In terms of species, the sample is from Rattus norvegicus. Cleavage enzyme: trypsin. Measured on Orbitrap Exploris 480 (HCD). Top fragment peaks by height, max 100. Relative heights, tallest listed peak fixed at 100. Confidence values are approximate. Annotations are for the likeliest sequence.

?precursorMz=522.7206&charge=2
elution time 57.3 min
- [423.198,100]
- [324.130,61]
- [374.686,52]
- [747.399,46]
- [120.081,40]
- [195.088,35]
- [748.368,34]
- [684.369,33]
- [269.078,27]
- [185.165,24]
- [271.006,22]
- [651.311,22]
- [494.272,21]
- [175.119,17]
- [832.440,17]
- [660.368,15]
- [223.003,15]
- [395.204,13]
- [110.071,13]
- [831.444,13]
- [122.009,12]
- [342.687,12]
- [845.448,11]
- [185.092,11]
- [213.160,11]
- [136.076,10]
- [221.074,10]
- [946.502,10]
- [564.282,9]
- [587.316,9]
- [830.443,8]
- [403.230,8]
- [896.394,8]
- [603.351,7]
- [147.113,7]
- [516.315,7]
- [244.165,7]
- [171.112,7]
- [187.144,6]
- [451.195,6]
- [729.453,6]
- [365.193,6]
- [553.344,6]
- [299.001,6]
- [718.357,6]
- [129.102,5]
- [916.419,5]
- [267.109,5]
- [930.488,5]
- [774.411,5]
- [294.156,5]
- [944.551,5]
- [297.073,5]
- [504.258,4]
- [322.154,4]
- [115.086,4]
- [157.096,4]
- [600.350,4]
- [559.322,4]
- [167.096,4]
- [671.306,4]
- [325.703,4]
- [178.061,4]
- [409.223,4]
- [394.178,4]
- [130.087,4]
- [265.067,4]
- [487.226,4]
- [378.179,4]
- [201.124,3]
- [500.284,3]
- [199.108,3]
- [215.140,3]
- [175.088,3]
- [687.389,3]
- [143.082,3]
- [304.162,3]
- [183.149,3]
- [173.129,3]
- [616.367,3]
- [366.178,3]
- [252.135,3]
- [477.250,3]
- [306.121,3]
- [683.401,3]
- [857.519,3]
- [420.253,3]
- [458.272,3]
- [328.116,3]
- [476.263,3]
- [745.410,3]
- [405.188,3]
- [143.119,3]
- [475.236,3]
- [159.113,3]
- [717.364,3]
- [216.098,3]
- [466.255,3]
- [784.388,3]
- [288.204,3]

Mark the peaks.
175.119 y1; 322.154 y2; 451.195 y3; 564.282 y4; 651.311 y5; 748.368 y6; 374.686 y6²⁺; 297.073 b2; 500.284 y4-CH4SO; 587.316 y5-CH4SO; 684.369 y6-CH4SO; 342.687 y6-CH4SO²⁺; 366.178 y6-NH3²⁺; 269.078 a2; 120.081 F immonium

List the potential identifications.
FC(+45.99)PSIEM(+15.99)R
Match confidence: very strong, 99%
Probably co-isolated: C(+45.99)C(+45.99)SGSLVER, 2+, precursor 523.20. Ions: 299.001 b2; 304.162 y2; 403.230 y3; 516.315 y4; 660.368 y6; 747.399 y7; 896.394 y8